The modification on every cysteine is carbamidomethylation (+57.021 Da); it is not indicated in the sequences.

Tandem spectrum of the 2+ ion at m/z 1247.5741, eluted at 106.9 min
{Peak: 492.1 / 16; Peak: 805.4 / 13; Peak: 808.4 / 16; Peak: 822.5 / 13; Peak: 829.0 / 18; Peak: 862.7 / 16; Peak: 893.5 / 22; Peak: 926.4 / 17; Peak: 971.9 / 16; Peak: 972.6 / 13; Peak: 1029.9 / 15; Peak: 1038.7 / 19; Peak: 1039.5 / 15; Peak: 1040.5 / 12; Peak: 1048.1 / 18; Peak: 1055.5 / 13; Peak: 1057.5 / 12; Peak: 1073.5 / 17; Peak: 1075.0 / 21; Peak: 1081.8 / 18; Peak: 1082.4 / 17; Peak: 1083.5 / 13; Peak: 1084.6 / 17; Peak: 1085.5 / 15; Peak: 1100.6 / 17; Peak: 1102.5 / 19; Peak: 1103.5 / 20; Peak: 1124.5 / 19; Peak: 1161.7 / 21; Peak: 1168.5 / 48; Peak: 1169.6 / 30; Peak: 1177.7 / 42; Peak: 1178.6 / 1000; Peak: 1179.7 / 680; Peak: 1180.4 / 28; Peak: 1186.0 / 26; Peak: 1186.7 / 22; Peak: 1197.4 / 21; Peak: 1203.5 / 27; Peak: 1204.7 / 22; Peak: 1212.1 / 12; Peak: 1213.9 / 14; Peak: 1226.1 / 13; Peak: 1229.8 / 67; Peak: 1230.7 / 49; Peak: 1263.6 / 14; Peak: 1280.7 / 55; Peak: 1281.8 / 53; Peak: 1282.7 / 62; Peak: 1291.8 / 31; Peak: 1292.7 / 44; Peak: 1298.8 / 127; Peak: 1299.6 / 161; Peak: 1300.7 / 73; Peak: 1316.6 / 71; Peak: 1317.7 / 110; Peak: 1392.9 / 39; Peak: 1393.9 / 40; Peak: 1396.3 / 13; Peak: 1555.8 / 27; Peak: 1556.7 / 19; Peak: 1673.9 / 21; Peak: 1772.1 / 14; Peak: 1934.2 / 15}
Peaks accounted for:
1178.6,y10
1179.7,y10 isotope
1203.5,b10
1204.7,b10 isotope
1291.8,y11
1298.8,b11-H2O
1299.6,b11-NH3
1300.7,b11-NH3 isotope
1316.6,b11
1392.9,y12
1393.9,y12 isotope
1555.8,y13
1556.7,y13 isotope
1673.9,b14
Rank 1: IESACYTNYTIPPYYDSMVAK(+8.01)
Conf.: very likely, 90%
Molecular formula: C106[13C]6H164N22[15N]2O36S2
Monoisotopic mass: 2493.1323 Da
Share of listed intensity explained: 66%
Bonds covered: 5 of 20
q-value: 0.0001
Order not fixed by the main ion series: I1-N8, P12-Y14, Y15-K21

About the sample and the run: Species sampled: Staphylococcus aureus subsp. aureus str. Newman. The peptides come from proteins digested with trypsin. Peptides were fragmented with CID. Fragment masses are of low resolution, good to about 0.5 m/z.